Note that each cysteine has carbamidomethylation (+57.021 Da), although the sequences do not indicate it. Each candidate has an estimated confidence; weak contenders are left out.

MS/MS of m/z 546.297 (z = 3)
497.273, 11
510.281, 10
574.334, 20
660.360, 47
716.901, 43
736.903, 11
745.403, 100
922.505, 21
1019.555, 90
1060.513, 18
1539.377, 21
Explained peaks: 497.273 -> y14+++; 510.281 -> y9++; 574.334 -> y10++; 660.360 -> y12++; 716.901 -> y13++; 736.903 -> y14-NH3++; 745.403 -> y14++; 922.505 -> y8; 1019.555 -> y9
Matches:
1. FGLGDKPANKDYALK	0.90
Mods: none
Formula: C75H117N19O22
Share of listed intensity explained: 90%
Backbone bonds with an ion: 6 of 14
Measured neutral mass: 1635.869 Da

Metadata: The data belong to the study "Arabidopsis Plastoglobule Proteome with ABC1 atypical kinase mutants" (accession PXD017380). The sample material stems from Arabidopsis thaliana. Protease for the digest: trypsin. Spectrometer: Q Exactive.